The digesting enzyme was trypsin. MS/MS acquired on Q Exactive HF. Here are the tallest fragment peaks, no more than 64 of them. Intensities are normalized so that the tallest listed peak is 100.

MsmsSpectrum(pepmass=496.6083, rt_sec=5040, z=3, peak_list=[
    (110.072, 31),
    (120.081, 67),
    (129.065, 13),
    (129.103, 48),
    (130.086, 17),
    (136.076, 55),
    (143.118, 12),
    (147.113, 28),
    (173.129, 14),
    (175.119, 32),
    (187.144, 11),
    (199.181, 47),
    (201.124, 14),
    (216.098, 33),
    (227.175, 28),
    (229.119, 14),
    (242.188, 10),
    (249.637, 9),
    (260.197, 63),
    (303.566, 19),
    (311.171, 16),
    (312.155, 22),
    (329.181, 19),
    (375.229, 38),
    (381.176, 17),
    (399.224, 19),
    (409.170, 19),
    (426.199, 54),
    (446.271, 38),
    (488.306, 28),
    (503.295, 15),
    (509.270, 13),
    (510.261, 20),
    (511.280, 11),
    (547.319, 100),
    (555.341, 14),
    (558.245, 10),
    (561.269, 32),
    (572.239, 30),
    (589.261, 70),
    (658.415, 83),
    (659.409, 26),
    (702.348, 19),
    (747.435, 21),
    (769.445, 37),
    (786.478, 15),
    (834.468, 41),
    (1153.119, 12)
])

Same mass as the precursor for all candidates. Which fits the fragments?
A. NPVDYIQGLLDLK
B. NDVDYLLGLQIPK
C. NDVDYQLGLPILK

Answer: A
Matching the b and y ions to the spectrum gives 10 for A, 1 for B and 3 for C.

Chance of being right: 0.99
Peak assignments: {"y(1)-H2O+": 129.10, "y(1)-NH3+": 130.09, "immonium Y": 136.08, "y(1)+": 147.11, "internal-LD-CO": 201.12, "internal-LD": 229.12, "y(2)-H2O+": 242.19, "y(2)+": 260.20, "b(3)+": 311.17, "internal-PVD": 312.16, "y(3)+": 375.23, "internal-GLLD": 399.22, "b(4)-NH3+": 409.17, "b(4)+": 426.20, "y(4)+": 488.31, "a(5)+": 561.27, "b(5)-NH3+": 572.24, "b(5)+": 589.26, "y(6)+": 658.42, "b(6)+": 702.35, "y(7)-NH3+": 769.45, "y(7)+": 786.48}
Likely co-fragmented peptide: LISQIVSSITASLR [z=3] - y(1)+ 175.12, b(2)+ 227.18, y(4)+ 446.27, y(5)+ 547.32, y(7)+ 747.44, y(8)+ 834.47